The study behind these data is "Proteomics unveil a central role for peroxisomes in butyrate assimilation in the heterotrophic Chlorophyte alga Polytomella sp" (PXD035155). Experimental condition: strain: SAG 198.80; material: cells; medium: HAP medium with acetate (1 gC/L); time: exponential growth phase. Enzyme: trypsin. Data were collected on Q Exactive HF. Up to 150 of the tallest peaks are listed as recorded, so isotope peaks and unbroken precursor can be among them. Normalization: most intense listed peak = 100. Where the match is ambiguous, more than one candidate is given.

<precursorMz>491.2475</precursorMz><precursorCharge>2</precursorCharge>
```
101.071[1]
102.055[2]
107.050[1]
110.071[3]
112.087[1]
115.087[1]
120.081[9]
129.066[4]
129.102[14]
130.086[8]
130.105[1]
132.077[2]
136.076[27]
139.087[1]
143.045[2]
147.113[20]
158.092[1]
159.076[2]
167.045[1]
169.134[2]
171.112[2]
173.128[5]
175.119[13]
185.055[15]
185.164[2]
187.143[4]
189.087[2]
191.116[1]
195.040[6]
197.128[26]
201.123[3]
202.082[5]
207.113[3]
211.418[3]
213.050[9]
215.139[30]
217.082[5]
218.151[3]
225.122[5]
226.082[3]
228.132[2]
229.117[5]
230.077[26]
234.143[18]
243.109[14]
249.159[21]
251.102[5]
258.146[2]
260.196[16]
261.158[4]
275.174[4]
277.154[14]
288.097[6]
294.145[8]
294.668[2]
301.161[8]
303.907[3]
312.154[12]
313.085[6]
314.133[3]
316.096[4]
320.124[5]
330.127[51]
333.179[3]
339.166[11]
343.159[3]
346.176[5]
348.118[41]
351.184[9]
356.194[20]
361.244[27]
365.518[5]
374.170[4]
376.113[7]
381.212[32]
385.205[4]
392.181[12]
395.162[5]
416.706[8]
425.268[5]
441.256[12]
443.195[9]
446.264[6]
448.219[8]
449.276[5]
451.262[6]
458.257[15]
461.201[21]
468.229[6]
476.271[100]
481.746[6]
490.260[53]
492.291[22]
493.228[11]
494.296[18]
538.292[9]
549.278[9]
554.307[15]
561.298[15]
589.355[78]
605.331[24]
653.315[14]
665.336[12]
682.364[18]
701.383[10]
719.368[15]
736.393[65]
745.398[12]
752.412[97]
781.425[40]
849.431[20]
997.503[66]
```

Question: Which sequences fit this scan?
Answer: DNYLDTIK - 99%

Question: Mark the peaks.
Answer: y1 at 147.113 | y2 at 260.196 | y3 at 361.244 | y4 at 476.271 | y5 at 589.355 | y6 at 752.412 | b2 at 230.077 | y1-H2O at 129.102 | y1-NH3 at 130.086 | y4-H2O at 458.257 | y7-NH3 at 849.431 | b2-NH3 at 213.050 | b3-NH3 at 376.113 | a2 at 202.082 | internal-YLD at 392.181 | internal-YLDT at 493.228 | immonium Y at 136.076 | y1-H2O iso1 at 130.105

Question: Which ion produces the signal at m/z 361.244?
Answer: Ion y3 is the peak at m/z 361.244: the last 3 residues (TIK), charge 1+.

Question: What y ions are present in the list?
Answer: y1, y2, y3, y4, y5 and y6.

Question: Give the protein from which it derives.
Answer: UDP-glucose 6-dehydrogenase (PPAR00522_LOCUS13861, A0A7S0YIZ8, Polytomella parva), residues 405 to 412.

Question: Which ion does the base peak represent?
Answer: m/z 476.271 is labelled y4, which refers to the last 4 residues (DTIK), charge 1+.